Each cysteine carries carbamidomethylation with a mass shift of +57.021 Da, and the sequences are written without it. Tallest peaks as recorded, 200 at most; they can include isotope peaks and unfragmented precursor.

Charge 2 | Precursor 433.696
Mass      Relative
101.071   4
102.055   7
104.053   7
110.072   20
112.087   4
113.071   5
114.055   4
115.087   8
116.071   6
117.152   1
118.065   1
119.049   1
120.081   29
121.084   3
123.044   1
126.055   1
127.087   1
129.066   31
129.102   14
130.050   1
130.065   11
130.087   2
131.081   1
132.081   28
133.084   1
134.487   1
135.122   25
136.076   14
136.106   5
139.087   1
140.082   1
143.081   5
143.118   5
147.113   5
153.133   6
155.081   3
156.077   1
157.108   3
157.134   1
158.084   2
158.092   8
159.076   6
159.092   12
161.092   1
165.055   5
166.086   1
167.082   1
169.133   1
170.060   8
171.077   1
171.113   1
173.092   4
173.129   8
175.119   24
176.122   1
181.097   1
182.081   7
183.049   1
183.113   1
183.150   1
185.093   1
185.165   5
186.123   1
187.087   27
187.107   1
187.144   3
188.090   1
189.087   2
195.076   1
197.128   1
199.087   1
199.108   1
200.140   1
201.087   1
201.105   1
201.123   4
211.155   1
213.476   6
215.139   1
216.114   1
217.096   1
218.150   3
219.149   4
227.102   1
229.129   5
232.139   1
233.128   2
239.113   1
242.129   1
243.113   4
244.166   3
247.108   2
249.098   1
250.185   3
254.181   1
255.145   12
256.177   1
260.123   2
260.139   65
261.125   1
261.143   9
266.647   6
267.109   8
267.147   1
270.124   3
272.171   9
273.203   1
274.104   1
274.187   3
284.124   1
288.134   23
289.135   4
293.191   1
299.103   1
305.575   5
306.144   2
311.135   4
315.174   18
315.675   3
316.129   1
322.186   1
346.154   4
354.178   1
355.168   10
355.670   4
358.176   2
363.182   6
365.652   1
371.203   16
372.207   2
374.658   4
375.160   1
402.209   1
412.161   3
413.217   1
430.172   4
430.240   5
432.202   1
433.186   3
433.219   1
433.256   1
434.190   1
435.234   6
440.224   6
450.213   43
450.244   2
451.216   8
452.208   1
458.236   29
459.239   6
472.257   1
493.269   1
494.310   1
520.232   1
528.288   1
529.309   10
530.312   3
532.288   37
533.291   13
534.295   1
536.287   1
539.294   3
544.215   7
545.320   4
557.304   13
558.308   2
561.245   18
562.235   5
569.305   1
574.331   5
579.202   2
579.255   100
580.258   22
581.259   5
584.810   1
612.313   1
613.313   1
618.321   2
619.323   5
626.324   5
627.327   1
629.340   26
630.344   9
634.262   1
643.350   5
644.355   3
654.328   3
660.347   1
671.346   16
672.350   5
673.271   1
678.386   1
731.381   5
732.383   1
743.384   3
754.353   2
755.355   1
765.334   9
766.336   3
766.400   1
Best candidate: TWESGMR
Estimated confidence: firm, 99%
Modifications: none | Theoretical neutral mass: 865.3752 Da | Intensity explained: 34% | Cleavages seen: 5 of 6 | Organism: Mus musculus | Precursor neutral mass: 865.377 Da
What each peak is: 102.055: Imm-E; 104.053: Imm-M; 112.087: Imm-R-17; 157.108: y1-18; 158.092: y1-17; 159.092: Imm-W; 175.119: y1; 176.122: y1 iso1; 217.096: y4-17^2; 260.139: a2; 261.143: a2 iso1; 270.124: b2-18; 274.104: internal ESG; 288.134: b2; 289.135: b2 iso1; 346.154: y3-17; 363.182: y3; 374.658: y6-17^2; 375.160: y6-17^2 iso1; 432.202: y4-18; 450.213: y4; 451.216: y4 iso1; 561.245: y5-18; 562.235: y5-17; 579.255: y5; 580.258: y5 iso1; 581.259: y5 iso2; 765.334: y6; 766.336: y6 iso1

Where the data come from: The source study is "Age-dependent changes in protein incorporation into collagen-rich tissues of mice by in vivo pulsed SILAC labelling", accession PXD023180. Sample from Mus musculus. Sample details: treatment: pulsed SILAC heavy lysine diet. The sample was digested using trypsin. The data were collected using HCD fragmentation.